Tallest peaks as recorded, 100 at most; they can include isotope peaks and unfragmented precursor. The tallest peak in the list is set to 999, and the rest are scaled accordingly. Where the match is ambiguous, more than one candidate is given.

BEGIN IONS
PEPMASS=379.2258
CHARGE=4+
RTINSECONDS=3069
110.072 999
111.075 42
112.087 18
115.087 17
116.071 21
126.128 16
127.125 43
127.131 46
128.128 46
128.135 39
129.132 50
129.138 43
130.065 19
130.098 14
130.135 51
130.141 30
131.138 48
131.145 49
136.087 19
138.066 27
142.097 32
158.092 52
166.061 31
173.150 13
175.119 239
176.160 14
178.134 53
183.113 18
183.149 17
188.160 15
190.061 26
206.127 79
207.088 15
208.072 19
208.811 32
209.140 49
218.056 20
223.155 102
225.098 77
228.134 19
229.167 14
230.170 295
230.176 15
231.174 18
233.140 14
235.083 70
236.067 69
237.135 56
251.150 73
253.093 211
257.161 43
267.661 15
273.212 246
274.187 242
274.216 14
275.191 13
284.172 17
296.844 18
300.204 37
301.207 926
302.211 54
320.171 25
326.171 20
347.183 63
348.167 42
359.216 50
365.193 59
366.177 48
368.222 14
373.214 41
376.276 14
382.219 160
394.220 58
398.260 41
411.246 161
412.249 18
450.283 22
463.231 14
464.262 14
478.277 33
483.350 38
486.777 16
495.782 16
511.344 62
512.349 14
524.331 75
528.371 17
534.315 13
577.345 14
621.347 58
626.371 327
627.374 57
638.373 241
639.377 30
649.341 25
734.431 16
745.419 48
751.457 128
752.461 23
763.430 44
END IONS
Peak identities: 175.119 y1, 274.187 y2, 411.246 y3, 206.127 y3^2, 524.331 y4, 638.373 y5, 751.457 y6, 296.844 y7^3, 301.207 b1, 398.260 b2, 511.344 b3, 626.371 b4, 763.430 b5, 382.219 b5^2, 495.782 b7^2, 158.092 y1-NH3, 257.161 y2-NH3, 394.220 y3-NH3, 621.347 y5-NH3, 734.431 y6-NH3, 745.419 b5-H2O, 373.214 b5-H2O^2, 486.777 b7-H2O^2, 273.212 a1, 483.350 a3, 209.140 internal HV-CO, 223.155 internal HI-CO, 225.098 internal DH-CO, 228.134 internal IN, 237.135 internal HV, 251.150 internal HI, 253.093 internal DH, 326.171 internal PLD, 365.193 internal HIN, 366.177 internal LDH, 463.231 internal PLDH, 464.262 internal NLHV, 478.277 internal HINL, 110.072 imm H, 112.087 imm R-NH3, 230.170 cleaved tag, 126.128 tag reporter, 127.125 tag reporter, 127.131 tag reporter, 128.128 tag reporter, 128.135 tag reporter, 129.132 tag reporter, 129.138 tag reporter, 130.135 tag reporter, 130.141 tag reporter, 131.138 tag reporter, 131.145 tag reporter, 111.075 imm H M+1, 231.174 cleaved tag M+1, 274.216 a1 M+1, 275.191 y2 M+1, 302.211 b1 M+1, 412.249 y3 M+1, 512.349 b3 M+1, 627.374 b4 M+1, 639.377 y5 M+1, 752.461 y6 M+1
Match: (+229.16)-APLDHINLHVR (99%)
PTMs: a TMT 6/10/11-plex tag on the N-terminus
Calculated mass: 1512.8728 Da
Share of listed intensity explained: 86%
Cleavages seen: 10 of 10
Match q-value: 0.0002
Observed mass: 1512.874 Da
Residues the ladder does not order: none

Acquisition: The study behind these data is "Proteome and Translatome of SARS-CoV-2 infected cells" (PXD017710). The sample analysed here came from Homo sapiens. Conditions of this sample: run type: fraction series; material: cells; fraction: 5. Digestion was done with trypsin. The peptide ions were fragmented by HCD; the mass spectrometer was Q Exactive HF.